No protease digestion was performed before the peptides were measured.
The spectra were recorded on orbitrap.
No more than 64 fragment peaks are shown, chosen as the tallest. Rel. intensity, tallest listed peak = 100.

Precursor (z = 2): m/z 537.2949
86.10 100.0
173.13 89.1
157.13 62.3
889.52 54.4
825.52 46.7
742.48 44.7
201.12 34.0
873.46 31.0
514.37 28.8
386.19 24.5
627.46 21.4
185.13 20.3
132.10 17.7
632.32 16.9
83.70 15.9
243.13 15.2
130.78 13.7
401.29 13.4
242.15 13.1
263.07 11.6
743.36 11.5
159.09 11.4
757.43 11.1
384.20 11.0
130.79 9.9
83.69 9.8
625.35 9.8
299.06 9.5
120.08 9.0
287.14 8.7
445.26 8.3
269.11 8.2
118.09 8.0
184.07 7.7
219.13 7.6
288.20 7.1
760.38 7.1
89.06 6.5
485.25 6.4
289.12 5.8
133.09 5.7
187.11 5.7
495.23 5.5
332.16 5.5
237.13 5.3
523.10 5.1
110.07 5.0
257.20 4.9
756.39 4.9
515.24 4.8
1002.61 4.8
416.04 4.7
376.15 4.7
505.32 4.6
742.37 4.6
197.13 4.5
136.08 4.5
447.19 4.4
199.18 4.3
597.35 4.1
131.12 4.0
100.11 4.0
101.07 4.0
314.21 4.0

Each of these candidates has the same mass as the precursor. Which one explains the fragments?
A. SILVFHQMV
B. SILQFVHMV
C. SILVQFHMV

B; SILQFVHMV. Series b and y, matched ions: 5 for A, 9 for B and 6 for C.

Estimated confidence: secure, 98%
Matched peaks:
ion	m/z
immonium L/I	86.10
immonium Q	101.07
immonium H	110.07
y1	118.09
immonium F	120.08
a2	173.13
b2	201.12
y4++	243.13
b3	314.21
internal FVH	384.20
y3	386.19
y4	485.25
internal FVHM	515.24
y5	632.32
y6-NH3	743.36
y6	760.38
y7	873.46
Probable co-eluting peptide: AIM[+15.9949]DLLLRL, charge 2, m/z 537.32; its peaks: y1 132.10, b2 185.13, y2 288.20, b3 332.16, y3 401.29, b4 447.19, y4 514.37, y5 627.46, y6 742.48, y7 889.52